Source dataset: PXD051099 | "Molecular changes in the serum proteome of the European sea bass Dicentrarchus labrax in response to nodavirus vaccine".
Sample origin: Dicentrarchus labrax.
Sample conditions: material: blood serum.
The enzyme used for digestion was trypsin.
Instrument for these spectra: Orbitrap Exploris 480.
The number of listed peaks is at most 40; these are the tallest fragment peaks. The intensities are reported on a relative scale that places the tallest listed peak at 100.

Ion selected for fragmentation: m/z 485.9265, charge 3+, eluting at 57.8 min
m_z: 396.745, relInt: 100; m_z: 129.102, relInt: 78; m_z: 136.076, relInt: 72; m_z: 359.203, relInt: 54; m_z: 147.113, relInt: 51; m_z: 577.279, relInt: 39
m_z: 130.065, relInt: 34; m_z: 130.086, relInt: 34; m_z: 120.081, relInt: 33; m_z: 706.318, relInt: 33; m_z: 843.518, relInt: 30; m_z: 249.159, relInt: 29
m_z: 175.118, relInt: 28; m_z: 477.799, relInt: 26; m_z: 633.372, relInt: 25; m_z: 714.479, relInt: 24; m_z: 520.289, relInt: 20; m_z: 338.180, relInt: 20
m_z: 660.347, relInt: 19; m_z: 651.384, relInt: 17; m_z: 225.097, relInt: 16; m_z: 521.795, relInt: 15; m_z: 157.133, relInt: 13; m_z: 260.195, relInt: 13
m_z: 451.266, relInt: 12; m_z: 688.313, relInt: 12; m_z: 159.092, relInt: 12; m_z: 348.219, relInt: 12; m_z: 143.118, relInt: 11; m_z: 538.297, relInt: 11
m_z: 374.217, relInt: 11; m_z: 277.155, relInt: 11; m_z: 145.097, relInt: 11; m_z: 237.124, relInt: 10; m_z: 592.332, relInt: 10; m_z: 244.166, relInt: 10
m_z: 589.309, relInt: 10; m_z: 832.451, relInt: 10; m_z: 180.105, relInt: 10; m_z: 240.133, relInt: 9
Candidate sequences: {"SHLLSLVESMPSR": 0.99}
Modifications: none; Chemical formula: C62H106N18O20S; Precursor mass error: +1.7 ppm; Intensity explained: 30%; Backbone bonds with an ion: 9 of 12; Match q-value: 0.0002; Protein match: von Willebrand factor (vwf, A0A8C4DJT8); Protein positions: 1770-1782; Species: Dicentrarchus labrax; Measured neutral mass: 1454.758 Da; Order not shown by the fragments: S1-H2, S9-M10, P11-S12
Annotation: 359.203 (y3) | 577.279 (y5) | 706.318 (y6) | 175.118 (y1) | 633.372 (b6-H2O) | 520.289 (b5-H2O) | 338.180 (b3) | 651.384 (b6) | 225.097 (b2) | 451.266 (b4) | 688.313 (y6-H2O) | 538.297 (b5) | 180.105 (y3++)